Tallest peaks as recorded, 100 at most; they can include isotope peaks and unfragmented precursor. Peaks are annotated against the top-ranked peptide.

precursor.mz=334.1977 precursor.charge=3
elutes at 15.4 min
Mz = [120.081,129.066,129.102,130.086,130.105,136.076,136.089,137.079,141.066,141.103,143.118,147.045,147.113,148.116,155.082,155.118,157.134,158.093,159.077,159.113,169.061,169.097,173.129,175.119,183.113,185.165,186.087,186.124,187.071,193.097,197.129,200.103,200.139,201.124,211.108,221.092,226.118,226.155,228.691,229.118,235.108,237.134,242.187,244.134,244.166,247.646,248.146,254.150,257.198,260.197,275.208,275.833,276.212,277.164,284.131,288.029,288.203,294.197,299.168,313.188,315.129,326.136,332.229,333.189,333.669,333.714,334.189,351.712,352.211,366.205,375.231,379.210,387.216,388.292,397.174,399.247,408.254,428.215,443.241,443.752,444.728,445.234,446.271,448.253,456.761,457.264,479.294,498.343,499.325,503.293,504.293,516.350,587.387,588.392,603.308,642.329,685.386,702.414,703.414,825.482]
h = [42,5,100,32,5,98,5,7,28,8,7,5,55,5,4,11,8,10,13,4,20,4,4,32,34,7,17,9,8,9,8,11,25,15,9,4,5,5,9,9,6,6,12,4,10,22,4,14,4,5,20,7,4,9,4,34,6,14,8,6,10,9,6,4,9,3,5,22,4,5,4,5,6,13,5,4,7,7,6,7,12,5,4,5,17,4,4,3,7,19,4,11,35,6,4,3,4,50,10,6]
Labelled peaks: 147.113 (y1+), 275.208 (y2+), 388.292 (y3+), 516.350 (y4+), 587.387 (y5+), 294.197 (y5++), 702.414 (y6+), 351.712 (y6++), 408.254 (y7++), 186.087 (b2+), 299.168 (b3+), 129.102 (y1-H2O+), 130.086 (y1-NH3+), 257.198 (y2-H2O+), 498.343 (y4-H2O+), 499.325 (y4-NH3+), 685.386 (y6-NH3+), 399.247 (y7-H2O++), 456.761 (y8-NH3++), 169.061 (b2-NH3+), 397.174 (b4-NH3+), 158.093 (a2+), 313.188 (internal-AQL), 315.129 (internal-DAQ), 428.215 (internal-LDAQ), 130.105 (y1-H2O+ iso1), 148.116 (y1+ iso1), 276.212 (y2+ iso1), 352.211 (y6++ iso1), 457.264 (y8-NH3++ iso1), 588.392 (y5+ iso1), 703.414 (y6+ iso1)
Candidates, best first:
1. ANLDAQLKK: 99%
PTMs: none
Elemental formula: C43H77N13O14
Calculated monoisotopic mass: 999.5713 Da
Error: -0.0 ppm
Bond coverage: 7 of 8
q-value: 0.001

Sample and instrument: Enzyme: trypsin. Acquisition: HCD on Q Exactive HF.